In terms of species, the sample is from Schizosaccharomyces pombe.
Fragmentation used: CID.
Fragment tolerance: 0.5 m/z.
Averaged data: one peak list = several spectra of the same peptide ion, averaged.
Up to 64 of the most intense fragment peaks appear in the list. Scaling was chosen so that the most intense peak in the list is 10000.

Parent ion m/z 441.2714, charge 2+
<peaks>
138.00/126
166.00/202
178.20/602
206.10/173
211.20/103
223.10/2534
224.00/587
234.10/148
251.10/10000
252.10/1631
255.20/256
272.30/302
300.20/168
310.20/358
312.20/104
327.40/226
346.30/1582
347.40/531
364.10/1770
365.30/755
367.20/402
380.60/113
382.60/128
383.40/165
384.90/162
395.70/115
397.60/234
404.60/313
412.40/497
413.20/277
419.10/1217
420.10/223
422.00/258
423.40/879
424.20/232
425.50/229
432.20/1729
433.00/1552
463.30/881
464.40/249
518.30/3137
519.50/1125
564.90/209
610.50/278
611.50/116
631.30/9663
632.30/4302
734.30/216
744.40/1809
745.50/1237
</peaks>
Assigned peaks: 223.10 (a2), 251.10 (b2), 255.20 (y2-NH3), 272.30 (y2), 346.30 (b3-H2O), 364.10 (b3), 419.10 (y3), 420.10 (y3 isotope), 432.20 (parent-H2O++), 463.30 (b4), 464.40 (b4 isotope), 518.30 (y4), 610.50 (b5), 611.50 (b5 isotope), 631.30 (y5), 632.30 (y5 isotope), 744.40 (y6)
Top hit: HLIVFPR
Probability correct: 99%
PTMs: none
Formula: C43H68N12O8
Calculated monoisotopic mass: 880.5283 Da
Explained intensity: 74%
Taxon: Schizosaccharomyces pombe
Residues whose order the peaks leave open: P6-R7